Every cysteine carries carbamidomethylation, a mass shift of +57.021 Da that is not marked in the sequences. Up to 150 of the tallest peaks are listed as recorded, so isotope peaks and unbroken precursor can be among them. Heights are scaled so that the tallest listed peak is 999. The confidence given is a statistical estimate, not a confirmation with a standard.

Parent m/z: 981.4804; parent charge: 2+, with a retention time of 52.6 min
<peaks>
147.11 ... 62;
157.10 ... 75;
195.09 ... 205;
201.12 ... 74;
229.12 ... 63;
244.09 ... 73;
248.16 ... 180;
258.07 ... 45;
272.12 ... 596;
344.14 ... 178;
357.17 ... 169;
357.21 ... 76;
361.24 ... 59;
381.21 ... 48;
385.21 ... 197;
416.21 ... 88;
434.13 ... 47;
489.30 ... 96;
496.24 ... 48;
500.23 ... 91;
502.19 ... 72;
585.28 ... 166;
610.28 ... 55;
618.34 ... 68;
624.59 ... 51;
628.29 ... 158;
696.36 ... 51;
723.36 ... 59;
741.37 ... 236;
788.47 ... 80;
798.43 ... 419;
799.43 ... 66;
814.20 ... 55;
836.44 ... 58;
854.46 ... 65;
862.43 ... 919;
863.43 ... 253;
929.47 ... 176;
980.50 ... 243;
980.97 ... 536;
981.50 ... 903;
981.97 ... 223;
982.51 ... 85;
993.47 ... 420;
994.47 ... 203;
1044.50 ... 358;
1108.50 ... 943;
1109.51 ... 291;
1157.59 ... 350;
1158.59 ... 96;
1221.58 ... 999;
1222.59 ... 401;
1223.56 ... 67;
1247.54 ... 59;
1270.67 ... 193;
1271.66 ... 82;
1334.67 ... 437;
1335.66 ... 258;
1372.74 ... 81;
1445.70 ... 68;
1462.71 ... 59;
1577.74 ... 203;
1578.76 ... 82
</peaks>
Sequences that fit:
1. GVDLDQLLDMPM[Oxidation]EQLTK, 0.99
PTMs: oxidation on M12
Formula: C83H140N20O30S2
Calculated monoisotopic mass: 1960.9486 Da
Share of listed intensity explained: 74%
Cleavages seen: 14 of 16
From protein: 40S ribosomal protein S15 (NEZAVI_LOCUS9465, A0A9P0MPN6)
Taxon: Nezara viridula
Neutral mass: 1960.946 Da
Peak labels: 147.11 -> y1, 157.10 -> b2, 201.12 -> int. DL-CO, 229.12 -> int. DL, 244.09 -> int. DQ, 248.16 -> y2, 272.12 -> b3, 344.14 -> int. DLD, 357.17 -> int. LDQ, 357.21 -> a4, 361.24 -> y3, 385.21 -> b4, 489.30 -> y4, 500.23 -> b5, 502.19 -> int. PM[Oxidation]EQ, 610.28 -> b6-H2O, 618.34 -> y5, 628.29 -> b6, 723.36 -> b7-H2O, 741.37 -> b7, 798.43 -> y7-CH4SO, 799.43 -> y7-CH4SO 13C, 836.44 -> b8-H2O, 854.46 -> b8, 862.43 -> y7, 863.43 -> y7 13C, 929.47 -> y8-CH4SO, 993.47 -> y8, 994.47 -> y8 13C, 1044.50 -> y9-CH4SO, 1108.50 -> y9, 1109.51 -> y9 13C, 1157.59 -> y10-CH4SO, 1158.59 -> y10-CH4SO 13C, 1221.58 -> y10, 1222.59 -> y10 13C, 1270.67 -> y11-CH4SO, 1271.66 -> y11-CH4SO 13C, 1334.67 -> y11, 1445.70 -> y12-NH3, 1462.71 -> y12, 1577.74 -> y13

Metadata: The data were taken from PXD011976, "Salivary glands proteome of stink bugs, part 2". Species of origin: Nezara viridula. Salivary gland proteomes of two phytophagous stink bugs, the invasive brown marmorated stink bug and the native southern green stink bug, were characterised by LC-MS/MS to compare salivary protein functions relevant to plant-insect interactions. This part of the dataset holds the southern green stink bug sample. Conditions of this sample: material: salivary glands; sex and stage: mature female; extract: soluble protein extract, trypsin digest. The sample was digested using trypsin. Acquisition instrument: Q Exactive Plus.